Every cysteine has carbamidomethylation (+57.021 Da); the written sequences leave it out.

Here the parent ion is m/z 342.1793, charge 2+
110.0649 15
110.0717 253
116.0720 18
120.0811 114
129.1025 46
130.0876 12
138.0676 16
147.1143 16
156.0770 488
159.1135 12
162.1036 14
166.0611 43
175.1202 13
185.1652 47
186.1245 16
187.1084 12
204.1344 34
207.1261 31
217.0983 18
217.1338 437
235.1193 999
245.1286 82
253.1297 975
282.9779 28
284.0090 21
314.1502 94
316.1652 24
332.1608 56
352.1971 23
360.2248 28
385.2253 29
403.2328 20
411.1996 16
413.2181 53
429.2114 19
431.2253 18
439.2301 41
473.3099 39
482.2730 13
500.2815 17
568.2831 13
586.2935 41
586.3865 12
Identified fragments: 156.0770 [y1 +H]; 253.1297 [y2 +P]; 352.1971 [y3 +V]; 439.2301 [y4 +S]; 586.2935 [y5 +F]; 245.1286 [b2 +PF]; 332.1608 [b3 +S]; 431.2253 [b4 +V]; 138.0676 [y1-H2O]; 235.1193 [y2-H2O]; 568.2831 [y5-H2O]; 314.1502 [b3-H2O]; 413.2181 [b4-H2O]; 217.1338 [a2]; 403.2328 [a4]; 159.1135 [internal-SV-CO]; 187.1084 [internal-SV]; 110.0717 [imm(H)]; 120.0811 [imm(F)]
Peptide matches:
- PFSVPH (high)
PTMs: none
Formula: C33H46N8O8
Theoretical neutral mass: 682.3439 Da
Mass error: +0.3 ppm
Share of listed intensity explained: 87%
Backbone bonds with an ion: 5 of 5
From protein: Transcriptional adapter 3 (TADA3, O75528)
Location: 305-310
Observed mass: 682.344 Da
Residues the ladder does not order: none

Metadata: The origin of the sample is Homo sapiens. Acquired with HCD fragmentation.